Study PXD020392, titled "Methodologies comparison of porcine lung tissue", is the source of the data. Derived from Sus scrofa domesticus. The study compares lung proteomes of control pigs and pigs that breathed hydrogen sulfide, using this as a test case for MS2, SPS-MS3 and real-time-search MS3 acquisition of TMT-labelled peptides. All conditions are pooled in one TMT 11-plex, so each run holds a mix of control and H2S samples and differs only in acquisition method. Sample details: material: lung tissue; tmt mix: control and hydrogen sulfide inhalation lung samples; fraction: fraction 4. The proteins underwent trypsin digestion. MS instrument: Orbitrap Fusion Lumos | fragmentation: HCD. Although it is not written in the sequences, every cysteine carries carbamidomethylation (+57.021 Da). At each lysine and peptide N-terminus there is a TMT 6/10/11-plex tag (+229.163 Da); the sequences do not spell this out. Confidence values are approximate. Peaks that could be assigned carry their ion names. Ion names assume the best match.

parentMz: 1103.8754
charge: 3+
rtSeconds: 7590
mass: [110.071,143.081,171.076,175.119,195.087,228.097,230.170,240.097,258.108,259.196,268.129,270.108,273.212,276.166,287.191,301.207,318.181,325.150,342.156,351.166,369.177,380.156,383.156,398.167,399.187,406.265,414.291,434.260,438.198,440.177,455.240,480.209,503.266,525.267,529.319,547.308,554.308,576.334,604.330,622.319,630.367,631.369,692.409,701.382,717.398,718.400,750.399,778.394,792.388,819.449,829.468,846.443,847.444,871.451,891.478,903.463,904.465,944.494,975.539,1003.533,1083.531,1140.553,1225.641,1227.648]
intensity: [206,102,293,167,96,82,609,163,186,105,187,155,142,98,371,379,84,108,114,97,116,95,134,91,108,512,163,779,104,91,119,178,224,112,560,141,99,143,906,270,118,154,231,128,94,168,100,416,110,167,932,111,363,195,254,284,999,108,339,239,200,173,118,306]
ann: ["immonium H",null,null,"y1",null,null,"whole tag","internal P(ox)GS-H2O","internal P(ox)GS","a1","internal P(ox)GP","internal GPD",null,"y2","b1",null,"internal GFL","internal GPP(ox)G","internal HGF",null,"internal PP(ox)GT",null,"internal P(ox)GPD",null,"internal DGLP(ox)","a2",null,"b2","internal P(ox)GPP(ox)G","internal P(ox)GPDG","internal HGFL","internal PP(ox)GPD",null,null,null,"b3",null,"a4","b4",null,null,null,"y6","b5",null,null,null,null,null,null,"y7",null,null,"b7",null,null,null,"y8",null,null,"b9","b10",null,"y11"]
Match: GFP(ox)GPP(ox)GPDGLP(ox)GSM(ox)GPP(ox)GTPSVDHGFLVTR
Confidence: 25%
Also possible: GFP(ox)GPP(ox)GPDGLP(ox)GSMGP(ox)P(ox)GTPSVDHGFLVTR (prob. 5%); other (prob. 70%)
Localization is not certain.